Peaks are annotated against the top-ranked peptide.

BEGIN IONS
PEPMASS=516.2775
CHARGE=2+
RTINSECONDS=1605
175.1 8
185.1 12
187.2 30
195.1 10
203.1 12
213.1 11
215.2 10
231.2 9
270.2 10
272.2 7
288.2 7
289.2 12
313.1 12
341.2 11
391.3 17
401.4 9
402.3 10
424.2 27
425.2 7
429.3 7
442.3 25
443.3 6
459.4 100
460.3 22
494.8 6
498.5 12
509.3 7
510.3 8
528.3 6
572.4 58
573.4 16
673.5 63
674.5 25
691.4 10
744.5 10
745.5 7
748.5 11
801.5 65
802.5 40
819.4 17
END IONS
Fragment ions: 175.1 y1, 203.1 a2, 213.1 b2-H2O, 231.2 b2, 270.2 b3-H2O, 272.2 y2-NH3, 288.2 b3, 289.2 y2, 341.2 b4-H2O, 401.4 y8^2, 402.3 y3, 442.3 y4-NH3 or b5-H2O, 459.4 y4, 460.3 b5, 572.4 y5, 673.5 y6, 674.5 y6 13C, 744.5 y7, 801.5 y8, 802.5 y8 13C
Hits:
1. ETGATLGINR 0.99
Modifications: none
Formula: C42H74N14O16
Calculated mass: 1030.5407 Da
Error: -0.3 ppm
Matched intensity: 68%
Backbone bonds with an ion: 8 of 9
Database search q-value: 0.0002
Measured neutral mass: 1030.540 Da
Order not fixed by the main ion series: E1-T2

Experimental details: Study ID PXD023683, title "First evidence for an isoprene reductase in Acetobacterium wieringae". The digestion used trypsin. The spectra come from Orbitrap Fusion Lumos, and fragmentation was by HCD. Low-resolution MS/MS; allow 0.5 m/z on fragment masses.